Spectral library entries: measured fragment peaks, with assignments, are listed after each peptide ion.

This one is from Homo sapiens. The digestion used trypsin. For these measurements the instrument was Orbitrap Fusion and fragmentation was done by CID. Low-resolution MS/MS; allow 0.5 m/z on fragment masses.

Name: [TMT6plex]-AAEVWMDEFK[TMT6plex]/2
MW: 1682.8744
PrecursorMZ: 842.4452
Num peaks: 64
273.15 6 a1+
301.20 20 b1+
372.12 20 b2+
376.20 27 y1+
473.26 20 a3+
501.29 73 b3+
502.18 25 b3+ 13C
523.40 40 y2+
524.42 17 y2+ 13C
572.25 6 a4+
600.33 61 b4+
601.38 24 b4+ 13C
634.31 18 y3-H2O+
652.35 83 y3+
653.41 47 y3+ 13C
674.31 7
728.28 6
758.56 10
763.88 17
764.64 9
767.37 32 y4+
768.56 29
776.43 9
786.42 24 b5+
787.45 36
807.13 8
811.09 11
820.02 11
821.08 8
825.02 8
828.60 6
833.84 48 precursor-H2O++
858.58 6
898.42 30 y5+
899.43 33 b6-H2O+
908.44 7
917.40 17 b6+
918.42 17
928.72 7
1020.43 8
1032.43 100 b7+
1033.47 77 b7+ 13C
1084.55 51 y6+
1085.57 58
1086.51 10
1161.61 44 b8+
1162.68 20 b8+ 13C
1183.54 32 y7+
1184.59 36
1185.40 10
1212.70 14
1308.72 7 b9+
1309.64 13
1312.67 12 y8+
1313.69 16
1383.67 17 y9+
1384.72 24
1454.68 7
1455.83 25
1509.71 11
1525.81 15
1526.85 55
1527.81 32
1528.99 21
Match probability: 0.99